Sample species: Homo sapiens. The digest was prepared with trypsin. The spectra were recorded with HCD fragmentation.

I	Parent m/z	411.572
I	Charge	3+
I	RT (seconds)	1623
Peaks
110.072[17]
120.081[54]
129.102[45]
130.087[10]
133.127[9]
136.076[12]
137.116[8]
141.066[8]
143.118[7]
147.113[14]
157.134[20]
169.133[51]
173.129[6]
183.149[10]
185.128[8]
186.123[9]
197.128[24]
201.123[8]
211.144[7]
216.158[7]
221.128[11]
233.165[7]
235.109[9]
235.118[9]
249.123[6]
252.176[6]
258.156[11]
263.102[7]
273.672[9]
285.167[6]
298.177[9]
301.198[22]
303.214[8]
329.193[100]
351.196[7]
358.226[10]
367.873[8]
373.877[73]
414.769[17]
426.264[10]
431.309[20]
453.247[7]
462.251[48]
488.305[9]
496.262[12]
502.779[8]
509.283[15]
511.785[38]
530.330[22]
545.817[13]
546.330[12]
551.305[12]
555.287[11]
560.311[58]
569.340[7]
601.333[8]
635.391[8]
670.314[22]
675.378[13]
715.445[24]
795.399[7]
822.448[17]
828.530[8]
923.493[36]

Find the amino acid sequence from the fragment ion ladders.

Precursor m/z = 411.572, charge = 3+, neutral mass = 1231.694 Da.

y series, C-terminal residue first, counted from water plus a proton (19.018):
y1 147.113: +128.095 = K
y2 303.214: +156.101 = R
y3 431.309: +128.095 = K
y4 546.330: +115.021 = D
y5 675.378: +129.048 = E
y6 822.448: +147.070 = F
y7 923.493: +101.045 = T
Delta (MH+ - last y): 309.21 = residues left unassigned

That gives <gap 309.21>TFEDKRK; these steps do not settle the rest.

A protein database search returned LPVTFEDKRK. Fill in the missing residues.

309.21: LPV, 309.205 by calculation
Calculated mass 1231.692 Da; observed 1231.694 Da.

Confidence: very high, 99%
Labelled peaks:
120.081  imm. F
129.102  y1-H2O
130.087  y1-NH3
147.113  y1
169.133  internal-PV-CO
173.129  internal-VT-CO
183.149  a2
197.128  internal-PV
201.123  internal-VT
211.144  b2
216.158  y3^2
221.128  internal-TF-CO
249.123  internal-TF
273.672  y4^2
298.177  internal-PVT
303.214  y2
373.877  y9^3
431.309  y3
453.247  y7-H2O^2
462.251  y7^2
502.779  y8-H2O^2
511.785  y8^2
546.330  y4
551.305  y9-H2O^2
560.311  y9^2
675.378  y5
822.448  y6
923.493  y7